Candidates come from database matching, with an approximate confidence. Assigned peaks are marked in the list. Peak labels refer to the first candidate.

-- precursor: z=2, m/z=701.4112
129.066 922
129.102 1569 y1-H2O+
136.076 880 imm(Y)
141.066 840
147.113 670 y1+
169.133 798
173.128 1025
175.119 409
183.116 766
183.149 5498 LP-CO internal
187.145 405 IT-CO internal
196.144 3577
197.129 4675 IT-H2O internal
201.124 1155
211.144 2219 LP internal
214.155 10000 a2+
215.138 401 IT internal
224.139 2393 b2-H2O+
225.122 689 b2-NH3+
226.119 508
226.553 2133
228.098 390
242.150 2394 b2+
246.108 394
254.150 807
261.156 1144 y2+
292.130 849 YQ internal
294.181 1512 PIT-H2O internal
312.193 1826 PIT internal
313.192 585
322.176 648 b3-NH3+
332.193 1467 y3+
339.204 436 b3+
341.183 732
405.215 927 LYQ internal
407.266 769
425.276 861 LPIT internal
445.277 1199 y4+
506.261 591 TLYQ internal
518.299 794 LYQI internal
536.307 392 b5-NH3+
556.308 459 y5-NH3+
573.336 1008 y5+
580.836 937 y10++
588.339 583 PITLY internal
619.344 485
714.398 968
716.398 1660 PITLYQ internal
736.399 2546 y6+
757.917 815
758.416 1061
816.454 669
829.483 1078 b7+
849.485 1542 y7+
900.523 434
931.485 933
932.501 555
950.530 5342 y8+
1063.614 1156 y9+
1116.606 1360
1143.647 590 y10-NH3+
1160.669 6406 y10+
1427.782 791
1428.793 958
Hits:
* QLPITLYQIANK: high
Elemental formula: C65H108N16O18 | Calculated mass: 1400.8028 Da | Precursor mass error: +3.6 ppm | Bond coverage: 10 of 11 | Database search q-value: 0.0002 | Taxon: Fervidobacterium pennivorans | Order taken from the database: Q1-L2
Looks chimeric with: ISASLISPTLGKDALEQSLR, 3+, precursor 700.40. Ions: y1+ 175.119, b2+ 201.124, y7+ 816.454, y8+ 931.485, y10+ 1116.606, y13+ 1427.782

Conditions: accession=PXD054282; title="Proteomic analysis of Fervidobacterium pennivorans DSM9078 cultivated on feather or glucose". The sample was sourced from Fervidobacterium pennivorans DSM 9078. Sample conditions: strain: DSM 9078; genome: CP003260. The proteins were cleaved with trypsin. Run on Orbitrap Exploris 480.